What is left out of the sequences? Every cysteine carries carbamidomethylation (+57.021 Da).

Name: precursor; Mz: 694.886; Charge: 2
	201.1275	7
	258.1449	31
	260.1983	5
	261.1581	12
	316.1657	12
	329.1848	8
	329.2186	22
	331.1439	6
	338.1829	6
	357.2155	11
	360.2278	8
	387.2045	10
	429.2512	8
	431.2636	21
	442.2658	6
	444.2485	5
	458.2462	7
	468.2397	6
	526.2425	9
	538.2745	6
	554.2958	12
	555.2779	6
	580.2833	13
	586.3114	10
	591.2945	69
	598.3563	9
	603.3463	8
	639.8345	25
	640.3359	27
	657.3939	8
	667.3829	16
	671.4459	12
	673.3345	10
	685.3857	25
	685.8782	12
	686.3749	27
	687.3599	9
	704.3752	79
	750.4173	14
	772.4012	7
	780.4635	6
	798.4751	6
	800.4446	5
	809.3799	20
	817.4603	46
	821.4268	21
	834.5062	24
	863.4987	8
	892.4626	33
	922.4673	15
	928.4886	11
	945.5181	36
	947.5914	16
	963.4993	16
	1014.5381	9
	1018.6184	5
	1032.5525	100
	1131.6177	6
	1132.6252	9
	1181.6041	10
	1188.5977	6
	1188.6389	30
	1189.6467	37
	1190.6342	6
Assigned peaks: 261.1581: y2 | 360.2278: y3 | 431.2636: y4 | 591.2945: y5 | 704.3752: y6 | 817.4603: y7 | 945.5181: y8 | 1032.5525: y9 | 1131.6177: y10 | 1188.6389: y11 | 258.1449: b3 | 357.2155: b4 | 444.2485: b5 | 685.3857: b7 | 798.4751: b8 | 687.3599: y6-NH3 | 800.4446: y7-NH3 | 928.4886: y8-NH3 | 1014.5381: y9-H2O | 586.3114: y11-NH3(2+) | 554.2958: b6-H2O | 555.2779: b6-NH3 | 667.3829: b7-H2O | 780.4635: b8-H2O | 329.2186: a4 | 657.3939: a7 | 685.8782: p-H2O(2+) | 686.3749: p-NH3(2+) | 329.1848: int(SQL) | 331.1439: int(CAV) | 387.2045: int(LIC) | 442.2658: int(SQLI) | 458.2462: int(LICA) | 1189.6467: y11 isotope
Candidate sequences:
1) SLGVSQLICAVNK (0.99)
Modified residues: only the fixed ones; Chemical formula: C59H105N17O19S; Calculated monoisotopic mass: 1387.7493 Da; Bonds covered: 10 of 12; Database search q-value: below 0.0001; Observed mass: 1387.757 Da; Order taken from the database: S1-L2, N12-K13

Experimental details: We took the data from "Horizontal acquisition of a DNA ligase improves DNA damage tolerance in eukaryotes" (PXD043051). Sampled organism(s): Adineta vaga. Sample details: material: whole animal soluble protein extract. Protease for the digest: trypsin. Acquisition was done on timsTOF Pro.